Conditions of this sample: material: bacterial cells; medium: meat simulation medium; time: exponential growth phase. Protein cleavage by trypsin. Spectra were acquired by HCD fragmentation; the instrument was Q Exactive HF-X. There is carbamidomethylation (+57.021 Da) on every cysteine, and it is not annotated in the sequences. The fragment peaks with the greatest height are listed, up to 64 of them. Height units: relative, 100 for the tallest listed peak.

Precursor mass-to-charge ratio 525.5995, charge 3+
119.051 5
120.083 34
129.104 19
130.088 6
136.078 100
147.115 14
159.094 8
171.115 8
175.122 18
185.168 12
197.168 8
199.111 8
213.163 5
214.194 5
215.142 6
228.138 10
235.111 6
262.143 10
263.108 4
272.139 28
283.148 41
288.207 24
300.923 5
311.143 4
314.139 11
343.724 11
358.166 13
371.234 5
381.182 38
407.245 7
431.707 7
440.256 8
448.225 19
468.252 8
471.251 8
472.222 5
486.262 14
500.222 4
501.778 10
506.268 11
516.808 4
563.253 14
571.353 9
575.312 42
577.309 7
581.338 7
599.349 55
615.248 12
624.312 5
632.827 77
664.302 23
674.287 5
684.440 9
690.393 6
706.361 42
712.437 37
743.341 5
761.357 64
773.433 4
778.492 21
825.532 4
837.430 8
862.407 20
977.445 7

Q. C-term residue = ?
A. R, arginine.

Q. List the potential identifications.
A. YFDFSNDRLELR
Probability: 99%

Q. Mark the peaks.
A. 120.083: Imm-F, 136.078: Imm-Y, 175.122: y1, 283.148: a2, 288.207: y2, 311.143: b2, 343.724: y5^2, 501.778: y8^2, 575.312: y9^2, 624.312: y10-NH3^2, 632.827: y10^2, 706.361: y11^2
Further peaks fit a co-eluting peptide: KIEDLITPTDWDK, charge 3, m/z 525.28; its peaks: 147.115: y1, 262.143: y2, 371.234: b3, 448.225: y3, 486.262: b4, 563.253: y4, 599.349: b5, 664.302: y5, 712.437: b6, 761.357: y6, 862.407: y7